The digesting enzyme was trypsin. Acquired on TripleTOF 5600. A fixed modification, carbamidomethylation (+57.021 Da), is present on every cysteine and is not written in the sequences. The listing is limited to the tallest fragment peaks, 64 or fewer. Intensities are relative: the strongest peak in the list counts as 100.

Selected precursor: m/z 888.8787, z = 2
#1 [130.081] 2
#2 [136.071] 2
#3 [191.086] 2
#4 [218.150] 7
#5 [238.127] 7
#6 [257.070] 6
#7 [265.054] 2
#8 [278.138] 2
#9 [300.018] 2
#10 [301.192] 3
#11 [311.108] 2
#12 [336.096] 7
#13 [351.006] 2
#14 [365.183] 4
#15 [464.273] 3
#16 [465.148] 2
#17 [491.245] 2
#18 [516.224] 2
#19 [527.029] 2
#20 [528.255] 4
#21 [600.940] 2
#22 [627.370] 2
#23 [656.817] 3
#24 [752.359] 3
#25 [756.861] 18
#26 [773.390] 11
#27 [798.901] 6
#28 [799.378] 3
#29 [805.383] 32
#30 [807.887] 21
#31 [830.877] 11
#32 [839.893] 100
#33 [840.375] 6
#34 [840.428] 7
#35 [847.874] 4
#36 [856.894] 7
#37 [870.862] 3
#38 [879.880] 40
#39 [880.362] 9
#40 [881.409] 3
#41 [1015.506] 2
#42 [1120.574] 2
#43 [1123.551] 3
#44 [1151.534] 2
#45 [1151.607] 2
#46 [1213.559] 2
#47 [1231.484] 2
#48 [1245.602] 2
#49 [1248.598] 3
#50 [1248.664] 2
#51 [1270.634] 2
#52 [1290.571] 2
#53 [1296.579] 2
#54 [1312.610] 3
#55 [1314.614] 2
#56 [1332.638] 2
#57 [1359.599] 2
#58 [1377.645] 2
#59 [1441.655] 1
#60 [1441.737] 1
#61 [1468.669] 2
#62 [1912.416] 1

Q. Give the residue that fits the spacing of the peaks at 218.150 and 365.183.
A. The separation is 147.033, consistent with methionine (M) with oxidation at residue mass 147.035.

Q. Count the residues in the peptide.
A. Residue count: 15.

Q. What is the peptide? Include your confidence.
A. S[Phospho]PAEPTRDESVYM[Oxidation]AK (prob. 0.99)

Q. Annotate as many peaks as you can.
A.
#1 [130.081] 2 unknown
#2 [136.071] 2 unknown
#3 [191.086] 2 unknown
#4 [218.150] 7 y(2)
#5 [238.127] 7 unknown
#6 [257.070] 6 unknown
#7 [265.054] 2 b(2)
#8 [278.138] 2 unknown
#9 [300.018] 2 unknown
#10 [301.192] 3 unknown
#11 [311.108] 2 int YM[Oxidation]
#12 [336.096] 7 b(3)
#13 [351.006] 2 unknown
#14 [365.183] 4 y(3)
#15 [464.273] 3 unknown
#16 [465.148] 2 unknown
#17 [491.245] 2 unknown
#18 [516.224] 2 unknown
#19 [527.029] 2 unknown
#20 [528.255] 4 y(4)
#21 [600.940] 2 unknown
#22 [627.370] 2 unknown
#23 [656.817] 3 y(11)²⁺
#24 [752.359] 3 unknown
#25 [756.861] 18 y(13)²⁺
#26 [773.390] 11 unknown
#27 [798.901] 6 unknown
#28 [799.378] 3 unknown
#29 [805.383] 32 y(14)²⁺
#30 [807.887] 21 unknown
#31 [830.877] 11 unknown
#32 [839.893] 100 precursor-H3PO4²⁺
#33 [840.375] 6 unknown
#34 [840.428] 7 unknown
#35 [847.874] 4 unknown
#36 [856.894] 7 unknown
#37 [870.862] 3 unknown
#38 [879.880] 40 precursor-H2O²⁺
#39 [880.362] 9 precursor-NH3²⁺
#40 [881.409] 3 unknown
#41 [1015.506] 2 unknown
#42 [1120.574] 2 unknown
#43 [1123.551] 3 unknown
#44 [1151.534] 2 b(11)-H3PO4
#45 [1151.607] 2 unknown
#46 [1213.559] 2 unknown
#47 [1231.484] 2 b(11)-H2O
#48 [1245.602] 2 unknown
#49 [1248.598] 3 unknown
#50 [1248.664] 2 unknown
#51 [1270.634] 2 unknown
#52 [1290.571] 2 unknown
#53 [1296.579] 2 unknown
#54 [1312.610] 3 y(11)
#55 [1314.614] 2 b(12)-H3PO4
#56 [1332.638] 2 unknown
#57 [1359.599] 2 unknown
#58 [1377.645] 2 unknown
#59 [1441.655] 1 y(12)
#60 [1441.737] 1 unknown
#61 [1468.669] 2 unknown
#62 [1912.416] 1 unknown